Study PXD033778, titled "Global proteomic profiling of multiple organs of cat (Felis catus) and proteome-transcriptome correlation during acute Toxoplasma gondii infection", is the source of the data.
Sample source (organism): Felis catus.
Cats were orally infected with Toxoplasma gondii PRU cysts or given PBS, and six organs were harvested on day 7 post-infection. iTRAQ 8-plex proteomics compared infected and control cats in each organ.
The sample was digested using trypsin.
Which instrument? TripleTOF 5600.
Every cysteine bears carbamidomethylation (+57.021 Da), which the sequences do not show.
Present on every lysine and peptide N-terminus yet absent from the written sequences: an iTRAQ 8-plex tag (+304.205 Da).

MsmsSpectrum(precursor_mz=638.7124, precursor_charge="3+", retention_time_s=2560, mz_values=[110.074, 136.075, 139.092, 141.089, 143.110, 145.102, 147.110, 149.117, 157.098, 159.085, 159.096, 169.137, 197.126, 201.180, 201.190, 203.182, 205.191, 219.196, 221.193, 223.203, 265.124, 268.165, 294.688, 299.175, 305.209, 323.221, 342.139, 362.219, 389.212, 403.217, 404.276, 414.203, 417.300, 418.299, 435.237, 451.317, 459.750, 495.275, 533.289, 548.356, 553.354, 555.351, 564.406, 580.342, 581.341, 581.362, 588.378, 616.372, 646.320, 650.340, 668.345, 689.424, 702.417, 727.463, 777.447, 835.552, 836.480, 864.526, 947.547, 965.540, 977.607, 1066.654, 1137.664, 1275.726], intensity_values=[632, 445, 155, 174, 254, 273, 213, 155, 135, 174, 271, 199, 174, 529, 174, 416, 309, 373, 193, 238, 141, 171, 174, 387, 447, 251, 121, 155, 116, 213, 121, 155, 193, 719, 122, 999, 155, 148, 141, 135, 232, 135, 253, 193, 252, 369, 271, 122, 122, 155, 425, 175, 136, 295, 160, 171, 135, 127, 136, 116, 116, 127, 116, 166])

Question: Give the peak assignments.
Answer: 110.074 = H immonium | 136.075 = Y immonium | 294.688 = y2++ | 418.299 = b1 | 451.317 = y1 | 581.362 = b2 | 588.378 = y2 | 689.424 = y3 | 836.480 = y4 | 947.547 = b6-H2O | 1137.664 = y7

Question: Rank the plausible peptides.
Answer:
  LYPVTSLFTHK, 99%

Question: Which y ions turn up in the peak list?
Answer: y1, y2, y3, y4 and y7.